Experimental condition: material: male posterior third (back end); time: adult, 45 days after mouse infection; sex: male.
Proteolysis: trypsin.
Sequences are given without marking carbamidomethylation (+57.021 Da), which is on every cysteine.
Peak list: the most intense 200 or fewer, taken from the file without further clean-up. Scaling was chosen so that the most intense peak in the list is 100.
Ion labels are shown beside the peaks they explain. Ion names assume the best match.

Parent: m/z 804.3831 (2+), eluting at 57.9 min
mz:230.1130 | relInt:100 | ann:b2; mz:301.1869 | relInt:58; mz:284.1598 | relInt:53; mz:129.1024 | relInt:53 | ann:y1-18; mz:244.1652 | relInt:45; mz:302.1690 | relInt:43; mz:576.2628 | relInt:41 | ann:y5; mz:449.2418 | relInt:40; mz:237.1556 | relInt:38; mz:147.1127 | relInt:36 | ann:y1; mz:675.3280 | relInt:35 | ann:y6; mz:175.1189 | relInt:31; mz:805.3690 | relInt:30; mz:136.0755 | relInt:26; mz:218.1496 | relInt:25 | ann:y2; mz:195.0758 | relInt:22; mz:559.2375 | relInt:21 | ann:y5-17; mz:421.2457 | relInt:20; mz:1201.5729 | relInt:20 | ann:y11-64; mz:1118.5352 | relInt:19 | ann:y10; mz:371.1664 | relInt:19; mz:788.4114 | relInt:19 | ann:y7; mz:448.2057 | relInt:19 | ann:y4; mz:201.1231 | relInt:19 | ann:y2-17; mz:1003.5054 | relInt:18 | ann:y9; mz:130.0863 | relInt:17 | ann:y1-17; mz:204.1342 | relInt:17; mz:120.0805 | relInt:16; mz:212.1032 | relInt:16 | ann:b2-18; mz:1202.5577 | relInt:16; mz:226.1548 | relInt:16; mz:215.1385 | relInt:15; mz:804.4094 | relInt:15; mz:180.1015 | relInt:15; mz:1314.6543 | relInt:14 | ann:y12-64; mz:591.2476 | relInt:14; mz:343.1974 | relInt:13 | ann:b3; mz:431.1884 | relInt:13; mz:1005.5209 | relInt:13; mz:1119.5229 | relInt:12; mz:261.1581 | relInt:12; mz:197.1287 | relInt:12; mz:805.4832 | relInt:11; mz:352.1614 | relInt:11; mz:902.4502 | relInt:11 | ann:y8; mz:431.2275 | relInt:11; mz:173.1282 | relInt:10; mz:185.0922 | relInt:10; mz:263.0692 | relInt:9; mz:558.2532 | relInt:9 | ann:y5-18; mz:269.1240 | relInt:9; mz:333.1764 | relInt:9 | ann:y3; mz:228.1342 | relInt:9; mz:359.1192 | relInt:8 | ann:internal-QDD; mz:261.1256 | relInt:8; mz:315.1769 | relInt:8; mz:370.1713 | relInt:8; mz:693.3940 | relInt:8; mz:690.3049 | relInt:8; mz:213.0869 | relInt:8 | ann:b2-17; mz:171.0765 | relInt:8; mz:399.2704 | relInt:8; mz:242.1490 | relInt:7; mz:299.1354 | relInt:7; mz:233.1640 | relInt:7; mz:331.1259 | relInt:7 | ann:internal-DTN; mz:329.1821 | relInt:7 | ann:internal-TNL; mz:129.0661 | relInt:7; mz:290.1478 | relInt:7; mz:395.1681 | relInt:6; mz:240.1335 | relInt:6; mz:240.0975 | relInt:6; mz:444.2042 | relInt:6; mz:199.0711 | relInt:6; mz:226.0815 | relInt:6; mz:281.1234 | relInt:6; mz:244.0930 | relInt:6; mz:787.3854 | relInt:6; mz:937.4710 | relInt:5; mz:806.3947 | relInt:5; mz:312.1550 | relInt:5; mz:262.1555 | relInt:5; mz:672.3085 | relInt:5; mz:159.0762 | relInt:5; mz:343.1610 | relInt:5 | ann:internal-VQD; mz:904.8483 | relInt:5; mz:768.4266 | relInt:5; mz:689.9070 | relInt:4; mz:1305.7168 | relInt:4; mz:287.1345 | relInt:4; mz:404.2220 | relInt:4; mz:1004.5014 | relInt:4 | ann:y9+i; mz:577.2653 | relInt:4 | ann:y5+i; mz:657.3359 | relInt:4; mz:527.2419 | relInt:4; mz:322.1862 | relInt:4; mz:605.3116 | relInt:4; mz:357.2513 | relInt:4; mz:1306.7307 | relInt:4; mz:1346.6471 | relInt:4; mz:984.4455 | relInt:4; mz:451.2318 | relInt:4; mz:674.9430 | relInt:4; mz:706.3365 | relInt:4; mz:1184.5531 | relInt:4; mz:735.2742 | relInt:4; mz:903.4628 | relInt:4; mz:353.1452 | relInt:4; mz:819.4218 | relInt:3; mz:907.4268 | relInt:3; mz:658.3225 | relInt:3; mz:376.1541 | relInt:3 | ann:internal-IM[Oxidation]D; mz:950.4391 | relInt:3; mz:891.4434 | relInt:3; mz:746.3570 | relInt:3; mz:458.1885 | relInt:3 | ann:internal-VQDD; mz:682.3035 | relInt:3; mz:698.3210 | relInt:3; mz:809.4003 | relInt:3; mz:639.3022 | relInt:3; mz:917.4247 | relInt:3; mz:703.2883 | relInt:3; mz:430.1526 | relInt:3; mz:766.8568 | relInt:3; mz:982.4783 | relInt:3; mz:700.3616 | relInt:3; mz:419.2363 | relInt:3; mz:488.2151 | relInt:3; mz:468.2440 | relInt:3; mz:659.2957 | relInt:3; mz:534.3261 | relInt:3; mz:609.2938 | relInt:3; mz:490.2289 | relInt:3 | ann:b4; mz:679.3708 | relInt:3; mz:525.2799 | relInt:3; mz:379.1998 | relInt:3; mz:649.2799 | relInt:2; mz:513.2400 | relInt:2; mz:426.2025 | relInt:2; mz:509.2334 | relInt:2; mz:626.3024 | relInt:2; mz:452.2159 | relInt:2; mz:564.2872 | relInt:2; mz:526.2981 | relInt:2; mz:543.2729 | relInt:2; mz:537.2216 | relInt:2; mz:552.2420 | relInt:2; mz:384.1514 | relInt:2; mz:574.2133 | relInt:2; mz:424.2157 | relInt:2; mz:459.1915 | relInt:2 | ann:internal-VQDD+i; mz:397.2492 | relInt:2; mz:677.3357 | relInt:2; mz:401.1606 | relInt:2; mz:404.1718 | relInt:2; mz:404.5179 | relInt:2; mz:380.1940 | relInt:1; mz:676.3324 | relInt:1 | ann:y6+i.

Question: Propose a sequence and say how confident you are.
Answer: TQIM[Oxidation]DTNLVQDDAK (confident)

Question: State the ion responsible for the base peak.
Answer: The peak at m/z 230.1130 is b2: the first 2 residues (TQ), charge 1+.

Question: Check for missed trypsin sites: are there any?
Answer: None.

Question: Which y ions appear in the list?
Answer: y1, y2, y3, y4, y5, y6, y7, y8, y9 and y10.